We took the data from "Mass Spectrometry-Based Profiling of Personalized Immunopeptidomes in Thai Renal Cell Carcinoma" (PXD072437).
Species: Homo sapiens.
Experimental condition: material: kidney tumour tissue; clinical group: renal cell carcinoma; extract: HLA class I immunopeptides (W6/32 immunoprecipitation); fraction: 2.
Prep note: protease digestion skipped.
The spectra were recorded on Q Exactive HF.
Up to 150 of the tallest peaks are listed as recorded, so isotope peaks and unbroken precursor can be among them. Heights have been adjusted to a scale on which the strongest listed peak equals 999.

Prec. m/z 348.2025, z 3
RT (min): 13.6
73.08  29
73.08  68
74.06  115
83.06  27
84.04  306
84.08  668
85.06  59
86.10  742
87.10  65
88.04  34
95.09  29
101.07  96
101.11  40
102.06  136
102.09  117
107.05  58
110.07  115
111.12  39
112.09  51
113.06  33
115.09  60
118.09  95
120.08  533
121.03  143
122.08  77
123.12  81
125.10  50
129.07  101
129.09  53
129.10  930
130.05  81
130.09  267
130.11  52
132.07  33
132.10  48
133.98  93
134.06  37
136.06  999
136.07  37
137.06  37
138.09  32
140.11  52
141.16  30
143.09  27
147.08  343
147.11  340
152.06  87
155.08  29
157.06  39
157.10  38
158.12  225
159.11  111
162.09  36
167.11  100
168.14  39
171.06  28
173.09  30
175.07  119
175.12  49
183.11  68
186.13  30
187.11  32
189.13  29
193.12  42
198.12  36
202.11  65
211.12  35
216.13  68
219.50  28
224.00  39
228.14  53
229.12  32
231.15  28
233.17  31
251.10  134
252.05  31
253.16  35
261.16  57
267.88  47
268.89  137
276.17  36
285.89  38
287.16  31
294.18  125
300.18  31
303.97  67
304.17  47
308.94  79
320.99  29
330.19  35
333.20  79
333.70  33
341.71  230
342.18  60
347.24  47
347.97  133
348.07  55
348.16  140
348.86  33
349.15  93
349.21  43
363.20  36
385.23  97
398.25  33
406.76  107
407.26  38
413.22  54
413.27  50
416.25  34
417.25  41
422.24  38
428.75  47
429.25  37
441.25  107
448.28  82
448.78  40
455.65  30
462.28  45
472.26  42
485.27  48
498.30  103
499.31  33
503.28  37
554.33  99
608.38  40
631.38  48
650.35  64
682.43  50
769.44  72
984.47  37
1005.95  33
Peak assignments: 74.06 [y1++], 84.08 [immonium K-NH3], 86.10 [immonium L/I], 87.10 [immonium L/I isotope], 101.11 [immonium K], 120.08 [immonium F], 129.10 [y1-H2O], 130.09 [y1-NH3], 130.11 [y1-H2O isotope], 147.11 [y1], 159.11 [a2], 187.11 [b2], 276.17 [y2-H2O], 294.18 [y2], 385.23 [y6++], 416.25 [int(SSKI)], 428.75 [y7++], 429.25 [y7++ isotope], 441.25 [y3], 472.26 [y8++], 554.33 [y4], 682.43 [y5]
First choice: VSSSKIFFK
Match probability: 0.99
Mods: none
Precursor mass error: -0.2 ppm
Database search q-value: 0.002
Order not fixed by the main ion series: none